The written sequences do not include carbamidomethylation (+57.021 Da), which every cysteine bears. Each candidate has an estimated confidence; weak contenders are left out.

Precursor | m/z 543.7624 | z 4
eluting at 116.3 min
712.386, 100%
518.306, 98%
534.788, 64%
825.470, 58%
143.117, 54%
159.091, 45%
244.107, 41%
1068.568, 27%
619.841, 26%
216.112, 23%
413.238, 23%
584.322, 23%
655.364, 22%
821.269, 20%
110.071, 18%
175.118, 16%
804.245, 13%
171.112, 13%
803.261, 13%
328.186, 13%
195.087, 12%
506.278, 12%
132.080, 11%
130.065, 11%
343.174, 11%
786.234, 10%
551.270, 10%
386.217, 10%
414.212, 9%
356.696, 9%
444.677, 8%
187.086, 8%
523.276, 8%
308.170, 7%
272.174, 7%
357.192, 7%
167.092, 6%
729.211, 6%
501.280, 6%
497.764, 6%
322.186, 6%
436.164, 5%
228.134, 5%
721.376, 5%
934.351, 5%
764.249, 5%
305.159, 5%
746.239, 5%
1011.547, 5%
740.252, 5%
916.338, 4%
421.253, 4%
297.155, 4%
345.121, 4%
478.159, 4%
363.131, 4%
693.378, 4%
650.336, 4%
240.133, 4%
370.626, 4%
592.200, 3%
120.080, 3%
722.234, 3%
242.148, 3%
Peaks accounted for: {"175.118": "y1", "322.186": "y2", "421.253": "y3", "518.306": "y4", "655.364": "y5", "328.186": "y5^2", "712.386": "y6", "356.696": "y6^2", "825.470": "y7", "413.238": "y7^2", "1011.547": "y8", "506.278": "y8^2", "1068.568": "y9", "534.788": "y9^2", "584.322": "y10^2", "619.841": "y11^2", "363.131": "b4", "478.159": "b5", "592.200": "b6", "764.249": "b8", "821.269": "b9", "934.351": "b10", "305.159": "y2-NH3", "501.280": "y4-NH3", "497.764": "y8-NH3^2", "345.121": "b4-H2O", "746.239": "b8-H2O", "803.261": "b9-H2O", "804.245": "b9-NH3", "916.338": "b10-H2O", "143.117": "GI-CO internal", "167.092": "GH-CO internal", "171.112": "GI internal", "195.087": "GH internal", "216.112": "GW-CO internal", "228.134": "AVG internal", "242.148": "GIA internal", "244.107": "GW internal", "308.170": "LGH internal", "343.174": "VGW internal", "357.192": "GWL internal", "414.212": "AVGW internal", "110.071": "immonium H", "120.080": "immonium F", "159.091": "immonium W"}
First choice: AGSM[+15.9949]DNGDGIAVGWLGHPVFR (confident)
Calculated monoisotopic mass: 2171.0218 Da
Mass error: -0.6 ppm
Cleavages seen: 16 of 20
Precursor neutral mass: 2171.020 Da
Order not fixed by the main ion series: A1-M4, G7-D8

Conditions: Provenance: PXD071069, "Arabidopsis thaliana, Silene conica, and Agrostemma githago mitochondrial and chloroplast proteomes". Conditions of this sample: organism: Arabidopsis thaliana; strain: Col-0; material: purified chloroplasts from rosette leaves; time: about 9 weeks after sowing; medium: potting mix, short day (10 h light); extract: PreOmics iST lysis, S-trap tryptic digest. Proteins were subjected to digestion with trypsin. Spectra were recorded on Q Exactive HF using HCD fragmentation.